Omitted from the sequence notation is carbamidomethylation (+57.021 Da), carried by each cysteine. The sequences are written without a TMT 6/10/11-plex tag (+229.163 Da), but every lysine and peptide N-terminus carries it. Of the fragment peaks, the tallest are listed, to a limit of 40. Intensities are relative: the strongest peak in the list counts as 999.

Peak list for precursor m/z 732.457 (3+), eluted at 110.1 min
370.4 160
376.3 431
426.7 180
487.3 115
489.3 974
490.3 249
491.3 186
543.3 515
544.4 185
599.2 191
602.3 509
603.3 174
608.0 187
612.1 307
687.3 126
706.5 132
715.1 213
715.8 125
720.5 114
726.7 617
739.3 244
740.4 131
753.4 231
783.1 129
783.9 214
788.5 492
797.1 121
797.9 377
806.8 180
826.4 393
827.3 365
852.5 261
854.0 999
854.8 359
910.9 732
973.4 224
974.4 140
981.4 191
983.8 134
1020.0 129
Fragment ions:
376.3	y(1)
489.3	y(2)
602.3	y(3)
739.3	y(4)
826.4	y(5)
973.4	y(6)
487.3	y(6)++
608.0	y(8)++
543.3	b(3)
753.4	b(5)
852.5	b(6)
981.4	b(7)
612.1	b(9)++
797.9	b(12)++
854.0	b(13)++
910.9	b(14)++
788.5	b(12)-H2O++
726.7	p-H2O+++
490.3	y(2) 13C
544.4	b(3) 13C
603.3	y(3) 13C
740.4	y(4) 13C
974.4	y(6) 13C
Matches:
- TLVPLVEQLFSHLLK (confidence 0.99)
PTMs: only the fixed ones
Elemental formula: C99[13C]8H177N21[15N]2O25
Monoisotopic mass: 2194.3495 Da
Explained intensity: 74%
Backbone bonds with an ion: 10 of 14
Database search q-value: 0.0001
Measured neutral mass: 2194.349 Da
Order not shown by the fragments: T1-V3, P4-L5, Q8-L9

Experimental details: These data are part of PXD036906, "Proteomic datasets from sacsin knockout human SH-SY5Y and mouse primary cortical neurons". Species of origin: Mus musculus. Peptides were produced with trypsin as the protease. Frag. method: CID. The fragment scans are low resolution (about ±0.5 m/z).